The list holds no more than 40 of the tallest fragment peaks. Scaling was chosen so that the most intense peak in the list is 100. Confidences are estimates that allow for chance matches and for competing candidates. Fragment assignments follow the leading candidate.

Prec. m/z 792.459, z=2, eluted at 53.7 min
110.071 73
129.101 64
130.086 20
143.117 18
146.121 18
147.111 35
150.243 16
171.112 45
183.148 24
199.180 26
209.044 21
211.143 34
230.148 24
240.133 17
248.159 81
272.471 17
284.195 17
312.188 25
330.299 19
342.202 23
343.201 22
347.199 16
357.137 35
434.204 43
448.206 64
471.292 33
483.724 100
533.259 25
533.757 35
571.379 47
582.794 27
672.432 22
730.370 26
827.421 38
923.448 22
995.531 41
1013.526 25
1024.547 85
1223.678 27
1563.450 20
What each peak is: 147.111 (y1); 248.159 (y2); 571.379 (y5); 672.432 (y6); 171.112 (b2); 284.195 (b3); 1013.526 (b10); 1223.678 (b12); 129.101 (y1-18); 130.086 (y1-17); 230.148 (y2-18); 995.531 (b10-18); 143.117 (a2); 312.188 (ITP internal); 110.071 (immonium H)
Best hit: AVIAGHSYITPLITK
ID confidence: 0.99
Alternative assignments: -
Mods: none; Molecular formula: C74H122N18O20; Monoisotopic mass: 1582.9083 Da; Share of listed intensity explained: 41%; Bonds covered: 7 of 14; Protein match: Response regulator, LuxR family (NITMOv2_4017, A0A0K2GHK1); Protein positions: 117-131; Organism: Nitrospira moscoviensis; Precursor neutral mass: 1582.903 Da

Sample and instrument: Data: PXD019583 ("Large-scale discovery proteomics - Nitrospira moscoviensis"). Biological source: Nitrospira moscoviensis. Conditions of this sample: run type: fraction series; strain: M-1; genome: NZ_CP011801.1; material: cells; medium: NOB mineral salts medium with nitrite; setting: membrane bioreactor, steady state; extract: soluble protein fraction, high pH reversed-phase fractionated; fraction: high pH fraction 6. The sample was digested using trypsin. What were the spectra measured on? Q Exactive.